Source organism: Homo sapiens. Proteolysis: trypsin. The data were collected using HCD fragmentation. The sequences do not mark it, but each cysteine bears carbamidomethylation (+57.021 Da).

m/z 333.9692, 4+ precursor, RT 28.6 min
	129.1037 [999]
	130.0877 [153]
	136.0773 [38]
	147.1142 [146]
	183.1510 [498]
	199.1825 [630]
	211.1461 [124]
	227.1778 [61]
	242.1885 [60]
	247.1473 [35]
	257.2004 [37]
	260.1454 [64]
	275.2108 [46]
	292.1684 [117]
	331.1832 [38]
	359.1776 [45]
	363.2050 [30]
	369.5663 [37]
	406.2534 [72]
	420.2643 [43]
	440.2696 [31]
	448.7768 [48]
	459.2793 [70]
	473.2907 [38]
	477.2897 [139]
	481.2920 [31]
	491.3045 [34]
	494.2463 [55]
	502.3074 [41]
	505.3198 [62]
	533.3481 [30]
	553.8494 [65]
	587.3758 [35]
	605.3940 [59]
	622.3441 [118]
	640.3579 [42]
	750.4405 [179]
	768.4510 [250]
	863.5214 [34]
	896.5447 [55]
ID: LIPIKYKAMKK
How sure: 99%
Modified residues: none; Precursor error: +8.5 ppm; Intensity explained: 68%; Bond coverage: 8 of 10; Protein: Myeloid differentiation primary response protein MyD88 (MYD88, Q99836); Protein positions: 252-262
Interpreted peaks: 129.1037 -> y1-H2O+; 130.0877 -> y1-NH3+; 136.0773 -> immonium Y; 147.1142 -> y1+; 199.1825 -> a2+; 227.1778 -> b2+; 257.2004 -> y2-H2O+; 275.2108 -> y2+; 331.1832 -> internal-KAM; 363.2050 -> internal-YKA; 369.5663 -> y9+++; 406.2534 -> y3+; 420.2643 -> internal-KYK; 448.7768 -> y7++; 459.2793 -> y4-H2O+; 477.2897 -> y4+; 491.3045 -> internal-KYKA; 494.2463 -> internal-YKAM; 502.3074 -> internal-PIKY; 505.3198 -> y8++; 533.3481 -> internal-IKYK; 553.8494 -> y9++; 768.4510 -> y6+; 896.5447 -> y7+